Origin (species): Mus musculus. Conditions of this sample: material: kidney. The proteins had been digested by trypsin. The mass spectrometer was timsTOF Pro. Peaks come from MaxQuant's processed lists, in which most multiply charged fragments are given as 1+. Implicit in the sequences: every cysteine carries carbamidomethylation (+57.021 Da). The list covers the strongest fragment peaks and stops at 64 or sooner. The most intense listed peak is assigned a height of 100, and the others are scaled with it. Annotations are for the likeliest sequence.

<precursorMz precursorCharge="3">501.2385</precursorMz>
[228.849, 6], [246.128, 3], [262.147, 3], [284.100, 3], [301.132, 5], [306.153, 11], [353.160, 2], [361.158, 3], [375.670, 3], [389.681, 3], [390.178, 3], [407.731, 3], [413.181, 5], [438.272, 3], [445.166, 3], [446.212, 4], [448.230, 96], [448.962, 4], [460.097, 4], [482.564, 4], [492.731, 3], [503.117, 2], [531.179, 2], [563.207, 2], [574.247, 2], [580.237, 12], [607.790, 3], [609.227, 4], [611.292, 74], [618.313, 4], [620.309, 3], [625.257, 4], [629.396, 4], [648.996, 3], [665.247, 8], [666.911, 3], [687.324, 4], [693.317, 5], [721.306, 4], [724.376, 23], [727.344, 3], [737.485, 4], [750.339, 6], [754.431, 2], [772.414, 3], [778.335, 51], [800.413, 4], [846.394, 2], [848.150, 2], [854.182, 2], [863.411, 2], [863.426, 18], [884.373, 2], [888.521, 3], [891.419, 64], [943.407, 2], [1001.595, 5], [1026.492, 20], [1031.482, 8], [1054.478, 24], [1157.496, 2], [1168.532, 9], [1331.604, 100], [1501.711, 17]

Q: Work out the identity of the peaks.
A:
262.15,y_2
448.23,y_3
611.29,y_4
306.15,y_4++
724.38,y_5
1031.48,y_7
1168.53,y_8
1331.60,y_9
618.31,b_5
778.34,b_6
891.42,b_7
446.21,b_7++
1054.48,b_8
750.34,a_6
863.43,a_7
1026.49,a_8
1501.71,precursor
301.13,YH internal
445.17,HFC internal

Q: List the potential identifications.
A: {"GLYHFCLYWSR": 0.99}

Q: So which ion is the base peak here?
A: m/z 1331.604 is labelled y_9, which refers to the last 9 residues (YHFCLYWSR), charge 1+.

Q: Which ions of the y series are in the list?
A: y2, y3, y4, y5, y7, y8 and y9.

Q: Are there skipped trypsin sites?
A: No, none.